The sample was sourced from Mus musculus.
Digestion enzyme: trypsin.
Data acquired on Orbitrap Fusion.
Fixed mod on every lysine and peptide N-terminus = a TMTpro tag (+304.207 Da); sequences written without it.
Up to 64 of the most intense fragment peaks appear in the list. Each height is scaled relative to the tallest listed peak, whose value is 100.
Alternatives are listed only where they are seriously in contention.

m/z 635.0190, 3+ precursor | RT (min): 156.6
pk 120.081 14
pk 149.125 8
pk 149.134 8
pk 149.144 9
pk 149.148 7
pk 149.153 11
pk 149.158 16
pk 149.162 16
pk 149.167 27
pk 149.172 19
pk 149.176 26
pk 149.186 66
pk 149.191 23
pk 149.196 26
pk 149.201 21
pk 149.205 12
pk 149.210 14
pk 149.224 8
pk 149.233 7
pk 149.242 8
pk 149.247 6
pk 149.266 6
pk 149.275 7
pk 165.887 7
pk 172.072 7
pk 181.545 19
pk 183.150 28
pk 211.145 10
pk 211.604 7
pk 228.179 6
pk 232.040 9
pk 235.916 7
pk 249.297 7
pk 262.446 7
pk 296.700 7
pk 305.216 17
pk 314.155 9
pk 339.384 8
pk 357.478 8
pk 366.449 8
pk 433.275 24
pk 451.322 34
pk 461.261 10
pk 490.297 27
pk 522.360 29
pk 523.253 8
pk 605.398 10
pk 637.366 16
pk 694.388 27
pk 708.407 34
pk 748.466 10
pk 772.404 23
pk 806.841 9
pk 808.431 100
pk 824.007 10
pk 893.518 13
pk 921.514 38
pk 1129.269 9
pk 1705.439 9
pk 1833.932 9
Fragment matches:
451.322	y1
522.360	y2
772.404	y4
433.275	b1
490.297	b2
637.366	b3
694.388	b4
808.431	b5
921.514	b6
605.398	y3-CH4SO
708.407	y4-CH4SO
893.518	a6
314.155	int PIC
120.081	imm. F
305.216	intact tag
Shortlist:
* QGFGNLPICM[Oxidation]AK 0.99
Monoisotopic mass: 1902.0353 Da | Mass error: -0.0 ppm | Explained intensity: 42%